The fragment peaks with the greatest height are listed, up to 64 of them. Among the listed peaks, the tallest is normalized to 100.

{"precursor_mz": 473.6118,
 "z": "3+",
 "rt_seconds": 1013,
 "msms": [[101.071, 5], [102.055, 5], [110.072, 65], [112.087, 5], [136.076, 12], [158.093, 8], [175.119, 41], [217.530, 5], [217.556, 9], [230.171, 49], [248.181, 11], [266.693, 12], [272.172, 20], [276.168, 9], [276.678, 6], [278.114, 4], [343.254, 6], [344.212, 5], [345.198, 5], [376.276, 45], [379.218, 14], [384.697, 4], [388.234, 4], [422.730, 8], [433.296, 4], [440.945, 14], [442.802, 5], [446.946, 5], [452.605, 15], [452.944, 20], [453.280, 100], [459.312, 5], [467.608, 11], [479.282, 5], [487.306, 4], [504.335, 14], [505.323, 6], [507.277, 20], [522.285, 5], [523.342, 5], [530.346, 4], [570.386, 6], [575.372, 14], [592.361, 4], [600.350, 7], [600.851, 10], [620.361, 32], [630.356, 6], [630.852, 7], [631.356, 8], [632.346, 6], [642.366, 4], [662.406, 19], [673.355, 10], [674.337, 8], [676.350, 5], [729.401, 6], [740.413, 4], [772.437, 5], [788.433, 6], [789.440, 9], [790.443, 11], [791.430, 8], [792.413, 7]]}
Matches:
- (tmt)-NYIHSAQK(tmt) | firm
PTMs: a TMT 6/10/11-plex tag on the N-terminus and a TMT 6/10/11-plex tag on K8 | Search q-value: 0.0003 | Protein match: Ubiquitin carboxyl-terminal hydrolase 8 (Usp8, D3ZN39) | Position in protein: 35-42 | Taxon: Rattus norvegicus | Precursor neutral mass: 1417.814 Da
Annotation: imm(Q) (101.07); imm(H) (110.07); imm(Y) (136.08); cleaved tag (230.17); b1 (344.21); y1 (376.28); b4²⁺ (379.22); b5²⁺ (422.73); p-H2O³⁺ (467.61); a2 (479.28); y2-NH3 (487.31); y2 (504.34); b2 (507.28); y3 (575.37); a3 (592.36); b3 (620.36); y4 (662.41)

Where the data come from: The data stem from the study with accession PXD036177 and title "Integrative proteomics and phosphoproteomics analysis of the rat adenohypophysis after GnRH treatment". Origin (species): Rattus norvegicus. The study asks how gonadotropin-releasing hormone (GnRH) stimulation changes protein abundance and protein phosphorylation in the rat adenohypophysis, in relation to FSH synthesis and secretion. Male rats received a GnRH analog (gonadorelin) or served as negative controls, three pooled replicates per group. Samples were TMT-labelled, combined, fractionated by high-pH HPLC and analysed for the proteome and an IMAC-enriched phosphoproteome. Recorded for this sample: material: adenohypophysis; multiplexed conditions: negative control and GnRH (gonadorelin) treated. Digestion protease: trypsin. Note that the data were acquired on Q Exactive HF with HCD fragmentation.